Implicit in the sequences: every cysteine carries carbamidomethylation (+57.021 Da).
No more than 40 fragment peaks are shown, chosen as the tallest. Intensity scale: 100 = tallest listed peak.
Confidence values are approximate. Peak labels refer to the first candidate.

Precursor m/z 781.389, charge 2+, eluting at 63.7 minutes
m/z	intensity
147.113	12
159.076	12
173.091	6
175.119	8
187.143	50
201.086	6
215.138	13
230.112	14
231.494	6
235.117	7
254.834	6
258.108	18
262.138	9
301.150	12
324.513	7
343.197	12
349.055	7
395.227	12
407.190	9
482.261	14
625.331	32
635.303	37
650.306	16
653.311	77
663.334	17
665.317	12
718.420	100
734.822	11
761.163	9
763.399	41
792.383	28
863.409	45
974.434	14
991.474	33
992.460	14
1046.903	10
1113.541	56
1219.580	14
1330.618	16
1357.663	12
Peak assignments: 147.113 -> y1 | 187.143 -> a2 | 215.138 -> b2 | 343.197 -> b3 | 663.334 -> y6 | 665.317 -> y12-H2O++ | 792.383 -> y7 | 863.409 -> y8 | 974.434 -> y9-NH3 | 991.474 -> y9 | 1219.580 -> y11 | 1330.618 -> y12-NH3
Match: TLQEVQAENSDLSK (confidence 99%)
PTMs: none; Molecular formula: C64H108N18O27; Calculated mass: 1560.7631 Da; Matched intensity: 32%; From protein: arsenite-transporting ATPase (B9G79_00870, A0A1Z3N4A1); Residues: 244-257; Taxon: Bdellovibrio bacteriovorus; Precursor neutral mass: 1560.763 Da

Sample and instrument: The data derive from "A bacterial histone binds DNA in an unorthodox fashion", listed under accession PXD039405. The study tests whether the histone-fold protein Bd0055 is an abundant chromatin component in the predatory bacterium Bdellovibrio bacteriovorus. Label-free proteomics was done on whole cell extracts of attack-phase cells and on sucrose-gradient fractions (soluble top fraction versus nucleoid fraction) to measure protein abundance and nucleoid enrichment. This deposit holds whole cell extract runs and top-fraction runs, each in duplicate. Experimental condition: organism: Bdellovibrio bacteriovorus; material: cells; extract: whole cell extract; method: Q Exactive, HCD, 120 min gradient. The enzyme used for digestion was trypsin. Fragmentation used: HCD.